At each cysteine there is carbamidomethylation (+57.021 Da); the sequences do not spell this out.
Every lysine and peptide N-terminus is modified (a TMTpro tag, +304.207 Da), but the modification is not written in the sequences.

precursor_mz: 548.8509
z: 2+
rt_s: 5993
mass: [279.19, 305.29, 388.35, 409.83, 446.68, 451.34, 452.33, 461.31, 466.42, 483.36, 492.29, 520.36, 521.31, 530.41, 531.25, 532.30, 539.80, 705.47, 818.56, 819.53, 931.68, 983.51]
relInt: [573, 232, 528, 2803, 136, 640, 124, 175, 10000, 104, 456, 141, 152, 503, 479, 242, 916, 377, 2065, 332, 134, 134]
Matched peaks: y2 (279.19); precursor-H2O²⁺ (539.80); b4 (705.47); b5 (818.56); b5 13C (819.53); b6 (931.68)
Best candidate: TISVILF, 75%

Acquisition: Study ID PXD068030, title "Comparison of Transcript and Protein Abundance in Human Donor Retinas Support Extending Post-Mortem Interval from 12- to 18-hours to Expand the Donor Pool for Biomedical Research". Species: Homo sapiens. The sample: material: retina (macular punch inferior to fovea); mixed in multiplex: post-mortem interval 12 h and 18 h, 7 donors; fraction: high pH fraction 30% acetonitrile. Digestion of the proteins employed trypsin. Mass spectrometer Orbitrap Eclipse, fragmentation CID. Fragment tolerance: 0.5 m/z.